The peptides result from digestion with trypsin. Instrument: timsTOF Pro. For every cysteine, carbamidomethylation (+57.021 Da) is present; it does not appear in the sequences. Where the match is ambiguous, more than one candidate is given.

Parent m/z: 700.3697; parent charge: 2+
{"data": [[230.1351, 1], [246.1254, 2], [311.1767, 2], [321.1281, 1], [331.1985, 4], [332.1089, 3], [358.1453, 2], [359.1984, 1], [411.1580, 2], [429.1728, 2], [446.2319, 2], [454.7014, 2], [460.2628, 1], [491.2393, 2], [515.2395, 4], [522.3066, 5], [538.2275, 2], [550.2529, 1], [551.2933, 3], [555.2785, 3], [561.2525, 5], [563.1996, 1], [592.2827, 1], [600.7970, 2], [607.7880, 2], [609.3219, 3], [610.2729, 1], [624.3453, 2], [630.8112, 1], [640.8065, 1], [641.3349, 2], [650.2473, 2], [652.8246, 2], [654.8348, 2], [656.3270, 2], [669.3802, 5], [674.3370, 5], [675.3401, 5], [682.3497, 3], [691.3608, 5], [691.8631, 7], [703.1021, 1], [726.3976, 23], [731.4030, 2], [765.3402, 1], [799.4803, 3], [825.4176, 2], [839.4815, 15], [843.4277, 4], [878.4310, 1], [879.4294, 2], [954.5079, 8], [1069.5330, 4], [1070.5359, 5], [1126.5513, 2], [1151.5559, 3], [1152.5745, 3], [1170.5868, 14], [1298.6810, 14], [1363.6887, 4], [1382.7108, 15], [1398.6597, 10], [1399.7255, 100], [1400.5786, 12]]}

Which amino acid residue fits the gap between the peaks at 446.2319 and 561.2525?
Between the peaks lies a gap of 115.0206, matching aspartate (D), for which the residue mass is 115.0269.

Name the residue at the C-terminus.
Arginine, written R.

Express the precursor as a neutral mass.
1398.725 Da, calculated as (m/z − 1.00728) × 2.

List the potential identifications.
TKTDDIGFFTVR (99%)

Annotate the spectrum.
{"b3": 331.1985, "TDD internal": 332.1089, "b4": 446.2319, "y4": 522.3066, "b5": 561.2525, "y11-NH3²⁺": 641.3349, "b6-H2O": 656.3270, "y5": 669.3802, "b6": 674.3370, "p-H2O²⁺": 691.3608, "p-NH3²⁺": 691.8631, "y6": 726.3976, "y7": 839.4815, "b8": 878.4310, "b8 isotope": 879.4294, "y8": 954.5079, "y9": 1069.5330, "y9 isotope": 1070.5359, "b10": 1126.5513, "y10-H2O": 1152.5745, "y10": 1170.5868, "y11": 1298.6810, "p": 1399.7255}

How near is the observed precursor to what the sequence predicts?
+7.5 ppm, based on a calculated m/z of 700.3644.

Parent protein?
Fructose-bisphosphate aldolase 2 (ALDO2, P49577), residues 251 to 262.